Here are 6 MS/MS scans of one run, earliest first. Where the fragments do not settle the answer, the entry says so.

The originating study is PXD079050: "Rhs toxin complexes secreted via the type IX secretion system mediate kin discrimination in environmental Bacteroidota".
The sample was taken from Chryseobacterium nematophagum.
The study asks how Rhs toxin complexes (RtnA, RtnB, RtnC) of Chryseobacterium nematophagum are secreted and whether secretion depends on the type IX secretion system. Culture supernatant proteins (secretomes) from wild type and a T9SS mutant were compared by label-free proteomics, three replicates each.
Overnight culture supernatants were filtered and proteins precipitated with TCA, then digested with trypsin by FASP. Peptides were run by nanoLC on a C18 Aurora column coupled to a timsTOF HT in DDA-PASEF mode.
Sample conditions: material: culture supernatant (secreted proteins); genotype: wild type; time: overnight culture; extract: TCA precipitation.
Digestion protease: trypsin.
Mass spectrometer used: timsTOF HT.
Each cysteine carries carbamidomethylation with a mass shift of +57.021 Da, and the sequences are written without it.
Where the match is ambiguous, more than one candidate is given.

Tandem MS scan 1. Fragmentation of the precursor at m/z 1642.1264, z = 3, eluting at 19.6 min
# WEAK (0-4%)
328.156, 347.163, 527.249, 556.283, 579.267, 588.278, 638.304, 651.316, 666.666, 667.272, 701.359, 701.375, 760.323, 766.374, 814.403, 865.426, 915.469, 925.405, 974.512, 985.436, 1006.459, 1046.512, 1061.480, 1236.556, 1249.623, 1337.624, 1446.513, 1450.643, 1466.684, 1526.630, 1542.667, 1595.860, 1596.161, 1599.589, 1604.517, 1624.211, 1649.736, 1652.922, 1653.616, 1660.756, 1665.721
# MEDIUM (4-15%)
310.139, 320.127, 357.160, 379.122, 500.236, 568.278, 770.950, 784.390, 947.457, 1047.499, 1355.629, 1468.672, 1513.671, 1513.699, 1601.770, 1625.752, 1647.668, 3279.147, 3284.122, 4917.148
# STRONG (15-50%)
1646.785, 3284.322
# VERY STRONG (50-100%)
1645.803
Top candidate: unassigned
Neutral mass: 4923.357 Da

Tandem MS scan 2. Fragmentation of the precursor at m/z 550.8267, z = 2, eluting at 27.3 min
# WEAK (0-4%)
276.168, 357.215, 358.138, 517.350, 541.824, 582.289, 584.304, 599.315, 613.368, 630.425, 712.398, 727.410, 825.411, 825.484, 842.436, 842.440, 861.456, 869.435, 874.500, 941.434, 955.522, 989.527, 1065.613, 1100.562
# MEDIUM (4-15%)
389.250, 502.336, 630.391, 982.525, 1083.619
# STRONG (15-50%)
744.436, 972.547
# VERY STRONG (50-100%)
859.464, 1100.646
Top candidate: unidentified
Neutral mass: 1099.639 Da

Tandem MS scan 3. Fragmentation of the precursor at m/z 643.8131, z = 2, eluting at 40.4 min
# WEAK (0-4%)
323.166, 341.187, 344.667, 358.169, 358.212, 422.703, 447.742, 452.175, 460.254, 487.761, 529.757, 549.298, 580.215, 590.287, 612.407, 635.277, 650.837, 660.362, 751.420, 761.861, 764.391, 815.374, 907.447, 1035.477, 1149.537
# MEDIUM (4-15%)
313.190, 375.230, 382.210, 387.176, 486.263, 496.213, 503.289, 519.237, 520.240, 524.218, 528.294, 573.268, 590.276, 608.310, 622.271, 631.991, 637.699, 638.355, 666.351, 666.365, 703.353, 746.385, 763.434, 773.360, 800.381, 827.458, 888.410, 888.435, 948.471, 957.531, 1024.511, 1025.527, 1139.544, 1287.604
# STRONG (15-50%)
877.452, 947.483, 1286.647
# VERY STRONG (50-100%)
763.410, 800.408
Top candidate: unknown
Neutral mass: 1285.612 Da

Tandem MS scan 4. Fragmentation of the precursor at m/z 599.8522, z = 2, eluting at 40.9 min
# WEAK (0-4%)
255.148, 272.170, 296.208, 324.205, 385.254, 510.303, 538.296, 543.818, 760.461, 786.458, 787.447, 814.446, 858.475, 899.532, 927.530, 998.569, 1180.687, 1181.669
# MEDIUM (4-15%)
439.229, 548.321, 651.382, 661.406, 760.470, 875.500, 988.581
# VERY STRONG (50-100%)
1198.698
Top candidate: not identified
Neutral mass: 1197.690 Da

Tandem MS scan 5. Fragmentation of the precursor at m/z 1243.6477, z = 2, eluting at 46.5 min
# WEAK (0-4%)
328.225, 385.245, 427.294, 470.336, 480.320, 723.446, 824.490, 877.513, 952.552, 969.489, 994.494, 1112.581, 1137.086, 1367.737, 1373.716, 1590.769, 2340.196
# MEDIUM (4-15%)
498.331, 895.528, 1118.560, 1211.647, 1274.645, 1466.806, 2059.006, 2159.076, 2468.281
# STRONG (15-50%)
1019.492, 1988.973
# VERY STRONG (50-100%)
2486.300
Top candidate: unidentified
Neutral mass: 2485.281 Da
Seems to contain ions of: TLIVAPQTAGCVGVVPM(ox)QCLQVK [z=2] - b3 328.225, b4 427.294, b5 498.331, b8 824.490, b9 895.528, b10 952.552, b11 1112.581, b12 1211.647, b14 1367.737, b15 1466.806, y19 2059.006

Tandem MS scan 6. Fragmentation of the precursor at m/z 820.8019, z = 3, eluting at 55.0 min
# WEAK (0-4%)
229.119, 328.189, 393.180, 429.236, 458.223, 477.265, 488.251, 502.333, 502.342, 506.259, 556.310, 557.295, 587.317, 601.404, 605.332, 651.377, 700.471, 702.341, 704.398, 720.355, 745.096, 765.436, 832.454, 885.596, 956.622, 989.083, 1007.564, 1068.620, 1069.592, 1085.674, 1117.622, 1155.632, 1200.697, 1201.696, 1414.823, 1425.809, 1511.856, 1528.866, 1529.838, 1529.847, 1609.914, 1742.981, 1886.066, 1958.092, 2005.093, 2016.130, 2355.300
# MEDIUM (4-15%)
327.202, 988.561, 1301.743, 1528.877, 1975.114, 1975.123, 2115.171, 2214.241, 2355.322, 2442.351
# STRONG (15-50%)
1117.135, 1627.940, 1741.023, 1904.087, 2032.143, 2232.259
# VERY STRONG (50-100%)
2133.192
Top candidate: NLVTGAYLVNITDEAGKVVLNKK isolated at M+1 (0.90)
Modified residues: none | Explained intensity: 75% | Neutral mass: 2459.384 Da (M+1 peak)
Explained peaks: {"b3": 327.202, "int. TGAY": 393.180, "y4": 502.333, "b6": 556.310, "y5": 601.404, "y12++": 651.377, "y6": 700.471, "b7-NH3": 702.341, "b8": 832.454, "y8": 885.596, "y9": 956.622, "y19-H2O++": 1007.564, "y10": 1085.674, "y11": 1200.697, "y11 M+1": 1201.696, "y12": 1301.743, "y13": 1414.823, "y14-NH3": 1511.856, "y14": 1528.866, "y15-H2O": 1609.914, "y15": 1627.940, "y16": 1741.023, "y17-H2O": 1886.066, "y17": 1904.087, "y18": 1975.123, "y19": 2032.143, "y20-H2O": 2115.171, "y20": 2133.192, "y21-H2O": 2214.241, "y21": 2232.259}